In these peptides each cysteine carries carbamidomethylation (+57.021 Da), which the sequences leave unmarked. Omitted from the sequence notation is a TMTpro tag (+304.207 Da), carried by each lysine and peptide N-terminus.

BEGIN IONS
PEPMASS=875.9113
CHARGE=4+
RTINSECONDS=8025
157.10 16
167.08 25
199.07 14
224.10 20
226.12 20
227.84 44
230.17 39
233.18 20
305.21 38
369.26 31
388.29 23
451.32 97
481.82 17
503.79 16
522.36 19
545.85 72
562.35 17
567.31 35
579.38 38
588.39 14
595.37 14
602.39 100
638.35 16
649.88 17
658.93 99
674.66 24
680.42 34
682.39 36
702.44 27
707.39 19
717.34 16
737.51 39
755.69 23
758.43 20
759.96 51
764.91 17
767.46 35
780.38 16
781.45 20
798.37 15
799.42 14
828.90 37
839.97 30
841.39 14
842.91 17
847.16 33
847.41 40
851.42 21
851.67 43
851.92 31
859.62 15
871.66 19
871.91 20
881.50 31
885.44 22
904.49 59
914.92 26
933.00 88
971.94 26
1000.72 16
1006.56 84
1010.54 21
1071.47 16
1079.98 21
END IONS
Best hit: FDALKDDDS[Phospho]GDHDQNEENSTQK
Est. probability: 99%
Elemental formula: C124[13C]21H226N33[15N]6O58P
Monoisotopic mass: 3499.6198 Da
Precursor error: -1.1 ppm
Share of listed intensity explained: 29%
Backbone bonds with an ion: 11 of 21
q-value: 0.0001
Protein's organism: Homo sapiens
Observed mass: 3499.616 Da
Stretches of unproven order: F1-D2, L4-D6, S9-E16
Fragment ions: whole tag at 305.21, y1 at 451.32, y2-NH3 at 562.35, b2 at 567.31, y2 at 579.38, b3 at 638.35, b6++ at 649.88, y3 at 680.42, b7++ at 707.39, b8++ at 764.91, y4 at 767.46, b9-H3PO4++ at 799.42, precursor-H3PO4++++ at 851.42, precursor-H3PO4++++ M+1 at 851.67, precursor-H3PO4++++ M+2 at 851.92, precursor-NH3++++ at 871.66, precursor-NH3++++ M+1 at 871.91, y5 at 881.50, b11-H3PO4++ at 885.44, y6 at 1010.54

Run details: organism=Homo sapiens. The sample: method: TMTpro 18-plex, Orbitrap HCD MS2. Protease for the digest: trypsin. Acquired with HCD fragmentation.